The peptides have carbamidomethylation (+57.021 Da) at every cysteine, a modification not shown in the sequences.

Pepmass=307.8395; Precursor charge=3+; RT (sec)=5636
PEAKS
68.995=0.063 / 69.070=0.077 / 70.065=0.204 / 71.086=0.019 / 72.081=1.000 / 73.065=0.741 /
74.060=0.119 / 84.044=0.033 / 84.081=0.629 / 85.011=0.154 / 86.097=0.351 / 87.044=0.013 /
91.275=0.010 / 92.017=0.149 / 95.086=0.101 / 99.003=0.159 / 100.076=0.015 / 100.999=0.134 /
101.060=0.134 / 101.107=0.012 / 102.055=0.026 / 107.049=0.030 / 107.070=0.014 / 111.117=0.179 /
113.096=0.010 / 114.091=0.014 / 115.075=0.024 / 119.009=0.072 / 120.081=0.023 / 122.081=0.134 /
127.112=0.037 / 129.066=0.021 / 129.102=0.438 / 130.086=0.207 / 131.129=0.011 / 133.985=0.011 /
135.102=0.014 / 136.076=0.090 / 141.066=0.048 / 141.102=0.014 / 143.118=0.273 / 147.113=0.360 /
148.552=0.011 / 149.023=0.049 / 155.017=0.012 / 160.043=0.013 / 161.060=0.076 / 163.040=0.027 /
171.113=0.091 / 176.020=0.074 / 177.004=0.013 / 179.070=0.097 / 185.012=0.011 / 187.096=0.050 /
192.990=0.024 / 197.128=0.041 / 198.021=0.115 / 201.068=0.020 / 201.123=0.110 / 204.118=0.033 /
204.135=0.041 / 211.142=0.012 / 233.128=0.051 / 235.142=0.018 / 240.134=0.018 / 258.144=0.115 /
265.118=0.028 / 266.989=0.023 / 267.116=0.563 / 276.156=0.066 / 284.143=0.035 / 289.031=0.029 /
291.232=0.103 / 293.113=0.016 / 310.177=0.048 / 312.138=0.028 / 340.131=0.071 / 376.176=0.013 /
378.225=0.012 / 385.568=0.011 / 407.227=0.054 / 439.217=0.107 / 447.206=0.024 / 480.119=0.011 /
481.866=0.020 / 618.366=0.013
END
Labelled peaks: 70.065 imm(P), 74.060 y1++, 84.081 imm(K-NH3), 86.097 imm(L/I), 101.107 a1, 129.102 y1-H2O, 130.086 y1-NH3, 136.076 imm(Y), 147.113 y1, 204.118 y3++, 258.144 b5++, 310.177 y2, 407.227 y3
Candidates: {"KLDGTPYK": 0.60}
Neutral mass: 920.497 Da

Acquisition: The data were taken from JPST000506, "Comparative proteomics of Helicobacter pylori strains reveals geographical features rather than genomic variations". Conditions of this sample: organism: Helicobacter pylori. Proteins were proteolysed with trypsin.